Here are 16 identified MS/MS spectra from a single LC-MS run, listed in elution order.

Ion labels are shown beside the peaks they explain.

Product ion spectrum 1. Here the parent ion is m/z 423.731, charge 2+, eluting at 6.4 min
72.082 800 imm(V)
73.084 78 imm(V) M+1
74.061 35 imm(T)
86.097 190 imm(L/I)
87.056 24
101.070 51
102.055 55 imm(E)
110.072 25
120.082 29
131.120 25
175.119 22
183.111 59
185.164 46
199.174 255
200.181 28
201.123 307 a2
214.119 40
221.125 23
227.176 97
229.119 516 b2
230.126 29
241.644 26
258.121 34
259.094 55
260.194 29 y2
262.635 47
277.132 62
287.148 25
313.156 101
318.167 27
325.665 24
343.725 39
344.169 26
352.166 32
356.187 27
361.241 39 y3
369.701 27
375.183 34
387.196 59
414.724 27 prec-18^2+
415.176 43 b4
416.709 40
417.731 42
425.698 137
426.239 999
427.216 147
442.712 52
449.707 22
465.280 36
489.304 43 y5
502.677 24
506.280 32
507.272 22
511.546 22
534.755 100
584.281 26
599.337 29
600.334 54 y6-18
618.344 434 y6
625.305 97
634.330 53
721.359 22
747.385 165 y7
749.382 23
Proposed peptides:
#1 VEEGATLK - high, 99%

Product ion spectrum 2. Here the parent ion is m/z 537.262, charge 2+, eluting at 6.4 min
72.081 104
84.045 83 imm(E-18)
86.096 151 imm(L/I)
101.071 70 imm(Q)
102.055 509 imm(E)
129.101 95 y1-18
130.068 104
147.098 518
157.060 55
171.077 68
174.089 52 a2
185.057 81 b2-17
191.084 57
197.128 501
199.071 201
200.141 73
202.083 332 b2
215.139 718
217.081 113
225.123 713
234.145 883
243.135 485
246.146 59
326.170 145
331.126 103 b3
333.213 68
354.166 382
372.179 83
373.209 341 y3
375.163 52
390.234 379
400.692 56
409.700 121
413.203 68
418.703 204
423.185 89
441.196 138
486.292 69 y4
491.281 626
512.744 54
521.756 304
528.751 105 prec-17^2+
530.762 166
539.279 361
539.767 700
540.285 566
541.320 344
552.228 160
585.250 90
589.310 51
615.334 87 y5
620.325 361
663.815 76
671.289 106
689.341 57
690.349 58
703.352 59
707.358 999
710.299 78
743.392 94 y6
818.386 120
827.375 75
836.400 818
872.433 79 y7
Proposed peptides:
#1 SNEQELPEK - fairly high, 90%

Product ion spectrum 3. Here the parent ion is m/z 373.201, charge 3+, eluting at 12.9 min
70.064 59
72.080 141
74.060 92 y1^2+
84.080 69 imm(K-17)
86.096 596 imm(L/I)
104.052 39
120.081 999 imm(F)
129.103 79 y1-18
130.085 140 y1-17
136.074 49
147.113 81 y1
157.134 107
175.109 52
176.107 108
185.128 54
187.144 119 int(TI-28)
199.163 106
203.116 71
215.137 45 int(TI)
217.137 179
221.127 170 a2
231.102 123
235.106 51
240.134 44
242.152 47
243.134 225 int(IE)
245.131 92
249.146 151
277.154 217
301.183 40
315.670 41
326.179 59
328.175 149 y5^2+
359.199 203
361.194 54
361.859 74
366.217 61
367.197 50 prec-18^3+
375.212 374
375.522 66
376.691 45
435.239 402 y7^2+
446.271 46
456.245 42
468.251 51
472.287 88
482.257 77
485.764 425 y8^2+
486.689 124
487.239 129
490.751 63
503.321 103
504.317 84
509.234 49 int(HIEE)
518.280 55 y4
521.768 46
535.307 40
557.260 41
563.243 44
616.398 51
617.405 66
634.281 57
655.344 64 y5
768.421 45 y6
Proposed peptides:
#1 FTTIHIEEK - high, 99%

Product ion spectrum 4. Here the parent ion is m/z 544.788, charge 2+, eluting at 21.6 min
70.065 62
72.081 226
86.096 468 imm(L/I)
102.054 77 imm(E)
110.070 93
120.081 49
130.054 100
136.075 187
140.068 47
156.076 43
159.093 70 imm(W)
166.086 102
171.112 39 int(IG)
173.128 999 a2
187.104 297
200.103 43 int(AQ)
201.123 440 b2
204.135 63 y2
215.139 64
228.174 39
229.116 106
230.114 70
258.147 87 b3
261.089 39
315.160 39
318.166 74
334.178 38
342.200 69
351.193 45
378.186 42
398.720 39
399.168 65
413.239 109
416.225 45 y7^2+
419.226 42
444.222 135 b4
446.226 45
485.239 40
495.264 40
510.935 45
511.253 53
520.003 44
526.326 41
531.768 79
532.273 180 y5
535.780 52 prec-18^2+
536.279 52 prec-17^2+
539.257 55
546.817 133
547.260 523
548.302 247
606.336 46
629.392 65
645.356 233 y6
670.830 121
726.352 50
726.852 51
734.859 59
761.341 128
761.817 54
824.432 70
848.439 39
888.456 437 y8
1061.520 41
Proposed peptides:
#1 SIGWLAQEGK - high, 99%

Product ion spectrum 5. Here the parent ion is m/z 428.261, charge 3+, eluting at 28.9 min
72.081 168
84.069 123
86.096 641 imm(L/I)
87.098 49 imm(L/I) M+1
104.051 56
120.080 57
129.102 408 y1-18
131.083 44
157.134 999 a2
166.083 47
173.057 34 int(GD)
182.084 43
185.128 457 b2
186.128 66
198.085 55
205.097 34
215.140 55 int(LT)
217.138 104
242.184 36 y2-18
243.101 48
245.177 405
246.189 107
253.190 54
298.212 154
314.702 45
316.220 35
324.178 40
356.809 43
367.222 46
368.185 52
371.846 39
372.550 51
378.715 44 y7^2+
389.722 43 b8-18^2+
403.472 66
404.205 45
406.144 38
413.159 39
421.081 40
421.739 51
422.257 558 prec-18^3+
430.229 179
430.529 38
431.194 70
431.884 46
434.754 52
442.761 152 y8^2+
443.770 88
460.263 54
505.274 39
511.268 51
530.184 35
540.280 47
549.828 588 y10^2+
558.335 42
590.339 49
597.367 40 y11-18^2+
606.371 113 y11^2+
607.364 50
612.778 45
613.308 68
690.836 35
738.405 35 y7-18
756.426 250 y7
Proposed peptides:
#1 ALTLKPGDLNIK - fairly high, 90%

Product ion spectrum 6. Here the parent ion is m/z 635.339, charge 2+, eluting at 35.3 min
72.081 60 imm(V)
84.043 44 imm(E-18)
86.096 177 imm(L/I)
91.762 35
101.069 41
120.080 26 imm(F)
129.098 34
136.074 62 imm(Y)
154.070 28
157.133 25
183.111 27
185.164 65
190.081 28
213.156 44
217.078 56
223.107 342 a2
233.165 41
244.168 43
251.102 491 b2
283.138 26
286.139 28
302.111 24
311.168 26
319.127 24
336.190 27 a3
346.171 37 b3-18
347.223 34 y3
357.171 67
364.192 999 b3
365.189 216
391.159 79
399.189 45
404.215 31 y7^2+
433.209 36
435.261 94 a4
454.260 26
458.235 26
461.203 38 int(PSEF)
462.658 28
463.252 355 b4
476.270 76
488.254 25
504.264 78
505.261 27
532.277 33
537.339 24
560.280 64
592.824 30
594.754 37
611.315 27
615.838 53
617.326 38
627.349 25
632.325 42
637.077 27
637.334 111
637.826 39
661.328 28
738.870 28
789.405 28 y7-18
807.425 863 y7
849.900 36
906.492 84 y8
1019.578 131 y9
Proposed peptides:
#1 SYLVPSEFVTK - fairly high, 90%

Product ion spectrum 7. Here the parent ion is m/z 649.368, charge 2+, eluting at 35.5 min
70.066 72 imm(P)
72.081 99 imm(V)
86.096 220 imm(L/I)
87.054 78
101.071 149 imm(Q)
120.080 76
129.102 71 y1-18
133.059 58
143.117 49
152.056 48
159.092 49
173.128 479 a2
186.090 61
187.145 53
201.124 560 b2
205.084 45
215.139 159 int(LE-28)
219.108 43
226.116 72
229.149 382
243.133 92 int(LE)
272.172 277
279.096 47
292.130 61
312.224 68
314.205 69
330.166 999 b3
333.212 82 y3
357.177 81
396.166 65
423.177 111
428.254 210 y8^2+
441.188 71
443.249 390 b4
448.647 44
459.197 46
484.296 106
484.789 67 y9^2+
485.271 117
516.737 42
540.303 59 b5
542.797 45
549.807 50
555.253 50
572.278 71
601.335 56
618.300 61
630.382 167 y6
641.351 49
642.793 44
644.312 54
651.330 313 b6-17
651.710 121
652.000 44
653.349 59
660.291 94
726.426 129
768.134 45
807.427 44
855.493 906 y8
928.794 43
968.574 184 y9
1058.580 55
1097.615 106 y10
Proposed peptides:
#1 SLELPQPTVSVK - high, 99%

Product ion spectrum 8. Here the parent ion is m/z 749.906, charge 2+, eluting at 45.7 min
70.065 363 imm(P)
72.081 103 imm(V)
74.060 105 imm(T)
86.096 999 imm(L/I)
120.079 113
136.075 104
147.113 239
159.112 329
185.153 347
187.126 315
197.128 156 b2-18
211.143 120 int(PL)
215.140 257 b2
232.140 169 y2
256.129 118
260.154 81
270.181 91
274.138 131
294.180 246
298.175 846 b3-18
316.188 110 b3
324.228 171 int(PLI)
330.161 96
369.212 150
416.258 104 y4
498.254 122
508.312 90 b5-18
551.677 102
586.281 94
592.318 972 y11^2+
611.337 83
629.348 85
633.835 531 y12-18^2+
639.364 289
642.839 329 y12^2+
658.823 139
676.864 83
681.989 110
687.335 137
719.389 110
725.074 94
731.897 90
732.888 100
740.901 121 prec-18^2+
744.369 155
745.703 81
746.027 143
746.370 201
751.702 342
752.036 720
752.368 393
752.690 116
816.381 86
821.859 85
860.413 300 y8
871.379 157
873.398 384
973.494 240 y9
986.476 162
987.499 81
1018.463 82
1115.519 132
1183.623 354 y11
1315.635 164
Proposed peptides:
#1 ITTPLIDDVDAIGR - fairly high, 90%

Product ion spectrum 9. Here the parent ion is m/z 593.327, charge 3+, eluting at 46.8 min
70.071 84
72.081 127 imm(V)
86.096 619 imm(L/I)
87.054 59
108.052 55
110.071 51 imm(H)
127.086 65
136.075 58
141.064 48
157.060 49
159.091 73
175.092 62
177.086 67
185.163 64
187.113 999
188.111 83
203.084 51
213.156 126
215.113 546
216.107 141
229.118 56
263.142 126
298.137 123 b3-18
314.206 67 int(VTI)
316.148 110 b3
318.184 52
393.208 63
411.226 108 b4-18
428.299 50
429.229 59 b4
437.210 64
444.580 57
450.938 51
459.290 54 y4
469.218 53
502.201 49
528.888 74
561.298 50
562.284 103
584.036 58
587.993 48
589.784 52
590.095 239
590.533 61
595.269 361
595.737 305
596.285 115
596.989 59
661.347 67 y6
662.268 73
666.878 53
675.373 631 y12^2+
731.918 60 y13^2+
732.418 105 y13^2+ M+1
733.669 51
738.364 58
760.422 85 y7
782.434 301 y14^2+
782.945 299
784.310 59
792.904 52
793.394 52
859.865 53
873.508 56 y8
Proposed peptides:
#1 DVTIPEHIIVSDLAQK - fairly high, 90%

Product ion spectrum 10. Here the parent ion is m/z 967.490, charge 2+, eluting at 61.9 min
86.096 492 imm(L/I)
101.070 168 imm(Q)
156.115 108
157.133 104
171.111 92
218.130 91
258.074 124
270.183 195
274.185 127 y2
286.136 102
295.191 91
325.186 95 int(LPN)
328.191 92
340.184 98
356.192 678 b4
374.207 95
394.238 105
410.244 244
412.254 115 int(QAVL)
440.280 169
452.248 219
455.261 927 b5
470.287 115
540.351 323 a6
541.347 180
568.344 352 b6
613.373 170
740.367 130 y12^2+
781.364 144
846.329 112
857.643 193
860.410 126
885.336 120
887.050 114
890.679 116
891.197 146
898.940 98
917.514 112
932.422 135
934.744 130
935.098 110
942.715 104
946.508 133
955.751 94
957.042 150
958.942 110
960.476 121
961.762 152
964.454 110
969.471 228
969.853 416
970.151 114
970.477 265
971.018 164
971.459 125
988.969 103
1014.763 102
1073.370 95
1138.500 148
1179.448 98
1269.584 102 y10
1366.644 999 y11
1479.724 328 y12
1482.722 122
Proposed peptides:
#1 GVQAVLPNMDEFPYVVR - fairly high, 90%

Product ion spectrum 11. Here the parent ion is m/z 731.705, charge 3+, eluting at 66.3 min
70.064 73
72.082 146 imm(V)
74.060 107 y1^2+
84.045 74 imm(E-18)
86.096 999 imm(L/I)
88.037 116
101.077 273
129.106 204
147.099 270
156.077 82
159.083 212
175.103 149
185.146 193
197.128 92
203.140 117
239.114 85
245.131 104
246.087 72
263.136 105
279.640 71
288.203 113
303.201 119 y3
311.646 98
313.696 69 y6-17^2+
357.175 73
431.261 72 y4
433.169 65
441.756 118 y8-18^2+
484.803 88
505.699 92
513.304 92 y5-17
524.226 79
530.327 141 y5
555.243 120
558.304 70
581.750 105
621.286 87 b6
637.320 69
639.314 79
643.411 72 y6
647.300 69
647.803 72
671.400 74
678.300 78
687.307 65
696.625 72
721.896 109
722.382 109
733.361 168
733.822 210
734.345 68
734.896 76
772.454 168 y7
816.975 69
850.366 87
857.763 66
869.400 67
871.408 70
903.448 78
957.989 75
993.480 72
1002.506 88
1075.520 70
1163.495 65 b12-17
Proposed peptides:
#1 TGTDFVNETGSALQEIVQGVK - fairly high, 90%

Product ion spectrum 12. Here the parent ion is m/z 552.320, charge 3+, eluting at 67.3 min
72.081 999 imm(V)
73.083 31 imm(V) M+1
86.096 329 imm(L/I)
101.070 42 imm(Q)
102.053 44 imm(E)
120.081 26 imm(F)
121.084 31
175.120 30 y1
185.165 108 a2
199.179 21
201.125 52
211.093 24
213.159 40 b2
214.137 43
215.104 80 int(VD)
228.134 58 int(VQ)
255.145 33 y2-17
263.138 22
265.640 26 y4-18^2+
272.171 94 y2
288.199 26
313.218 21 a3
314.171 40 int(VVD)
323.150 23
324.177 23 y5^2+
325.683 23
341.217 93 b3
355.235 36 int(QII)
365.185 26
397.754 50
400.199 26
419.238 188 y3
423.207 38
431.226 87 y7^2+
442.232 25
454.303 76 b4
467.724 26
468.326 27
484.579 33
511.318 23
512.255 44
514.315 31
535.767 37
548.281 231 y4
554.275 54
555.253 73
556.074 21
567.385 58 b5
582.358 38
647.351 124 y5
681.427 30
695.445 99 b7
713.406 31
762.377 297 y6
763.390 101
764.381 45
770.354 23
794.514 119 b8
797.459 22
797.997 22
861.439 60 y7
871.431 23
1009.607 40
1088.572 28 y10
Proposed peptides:
#1 IVQIIGAVVDVEFPR - high, 99%

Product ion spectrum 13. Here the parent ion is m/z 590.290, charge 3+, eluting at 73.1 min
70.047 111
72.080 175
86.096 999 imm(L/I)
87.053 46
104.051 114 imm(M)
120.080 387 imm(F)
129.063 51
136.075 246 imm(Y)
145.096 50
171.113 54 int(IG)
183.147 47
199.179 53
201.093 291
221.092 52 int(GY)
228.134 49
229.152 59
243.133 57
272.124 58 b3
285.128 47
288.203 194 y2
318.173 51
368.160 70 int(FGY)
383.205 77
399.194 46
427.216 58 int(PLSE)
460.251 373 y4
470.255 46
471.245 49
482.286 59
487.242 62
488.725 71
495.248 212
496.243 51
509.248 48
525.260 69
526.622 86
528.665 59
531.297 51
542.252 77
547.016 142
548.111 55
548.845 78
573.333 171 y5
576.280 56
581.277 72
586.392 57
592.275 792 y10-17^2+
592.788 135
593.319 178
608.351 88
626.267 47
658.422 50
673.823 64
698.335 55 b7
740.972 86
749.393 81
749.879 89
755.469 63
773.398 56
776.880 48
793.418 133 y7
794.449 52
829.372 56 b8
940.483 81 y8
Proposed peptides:
#1 AEAPLSEMFGYIGDLR - fairly high, 90%

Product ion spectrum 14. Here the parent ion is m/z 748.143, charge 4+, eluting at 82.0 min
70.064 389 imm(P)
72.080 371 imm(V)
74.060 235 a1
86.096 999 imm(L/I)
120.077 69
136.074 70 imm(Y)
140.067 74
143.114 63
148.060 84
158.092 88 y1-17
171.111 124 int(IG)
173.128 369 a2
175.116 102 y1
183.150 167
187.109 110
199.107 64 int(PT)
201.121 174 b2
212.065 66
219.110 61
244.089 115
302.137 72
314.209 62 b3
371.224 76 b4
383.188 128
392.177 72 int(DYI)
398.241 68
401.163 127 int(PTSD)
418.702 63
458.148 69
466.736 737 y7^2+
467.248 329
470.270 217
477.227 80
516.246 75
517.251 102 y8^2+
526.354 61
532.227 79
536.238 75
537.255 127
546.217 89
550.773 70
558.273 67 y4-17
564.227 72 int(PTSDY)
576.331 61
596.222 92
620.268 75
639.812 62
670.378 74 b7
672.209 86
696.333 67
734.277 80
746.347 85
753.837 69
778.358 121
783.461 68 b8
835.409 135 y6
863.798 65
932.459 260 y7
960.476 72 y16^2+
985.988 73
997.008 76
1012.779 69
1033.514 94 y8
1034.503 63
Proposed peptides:
#1 TVIGVAELVTSPIPTSDYITPPYVWDR - fairly high, 90%

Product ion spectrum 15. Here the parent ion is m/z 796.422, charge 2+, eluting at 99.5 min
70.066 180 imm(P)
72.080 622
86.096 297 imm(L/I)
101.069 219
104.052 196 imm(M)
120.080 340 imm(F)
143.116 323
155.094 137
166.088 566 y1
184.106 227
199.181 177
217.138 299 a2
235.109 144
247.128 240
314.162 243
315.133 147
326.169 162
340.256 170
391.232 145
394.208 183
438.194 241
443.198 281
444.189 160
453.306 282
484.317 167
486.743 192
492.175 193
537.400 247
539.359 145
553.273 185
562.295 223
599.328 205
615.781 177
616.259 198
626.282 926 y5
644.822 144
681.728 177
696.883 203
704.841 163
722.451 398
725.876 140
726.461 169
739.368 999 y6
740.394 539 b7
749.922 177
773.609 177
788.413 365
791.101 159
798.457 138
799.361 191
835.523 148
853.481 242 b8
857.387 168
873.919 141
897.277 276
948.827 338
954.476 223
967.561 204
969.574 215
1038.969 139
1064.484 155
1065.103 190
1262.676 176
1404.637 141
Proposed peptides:
#1 IMPGDILIIPESFF - fairly high, 90%

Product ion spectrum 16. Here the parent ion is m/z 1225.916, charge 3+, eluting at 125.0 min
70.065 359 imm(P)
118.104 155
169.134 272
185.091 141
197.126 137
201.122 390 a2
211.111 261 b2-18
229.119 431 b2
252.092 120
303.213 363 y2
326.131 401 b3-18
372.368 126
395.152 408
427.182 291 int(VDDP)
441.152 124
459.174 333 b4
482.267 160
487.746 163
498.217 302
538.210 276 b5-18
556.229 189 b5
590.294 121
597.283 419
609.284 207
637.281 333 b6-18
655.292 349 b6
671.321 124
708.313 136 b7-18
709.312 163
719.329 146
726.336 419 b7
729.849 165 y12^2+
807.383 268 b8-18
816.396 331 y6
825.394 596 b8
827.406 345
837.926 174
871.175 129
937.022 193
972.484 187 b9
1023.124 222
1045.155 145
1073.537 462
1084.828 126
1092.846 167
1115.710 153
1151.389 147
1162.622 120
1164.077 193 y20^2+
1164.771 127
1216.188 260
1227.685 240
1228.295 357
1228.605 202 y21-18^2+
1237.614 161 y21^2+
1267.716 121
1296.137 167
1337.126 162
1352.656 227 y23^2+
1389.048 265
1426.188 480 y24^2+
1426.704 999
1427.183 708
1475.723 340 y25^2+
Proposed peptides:
#1 EVDDPVAVFDDFIETIDILAEELDGVPWDDKR - fairly high, 90%

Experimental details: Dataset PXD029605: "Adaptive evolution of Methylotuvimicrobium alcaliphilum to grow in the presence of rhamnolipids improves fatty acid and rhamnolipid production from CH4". The sample analysed here came from Methylotuvimicrobium alcaliphilum 20Z. The study asks how a Methylotuvimicrobium alcaliphilum strain adapted by laboratory evolution to tolerate rhamnolipids differs from its parent when grown on methane without rhamnolipids. The wild-type and adapted (DASS) strains were grown in triplicate in Pi medium under methane–air, and cells were harvested at 24 and 48 h for whole-proteome analysis. Proteomic results were combined with metabolite and fatty acid measurements. Experimental condition: material: cells; medium: Pi medium with methane. Digestion protease: trypsin. Tandem mass spectra were obtained on 6550 iFunnel Q-TOF LC/MS.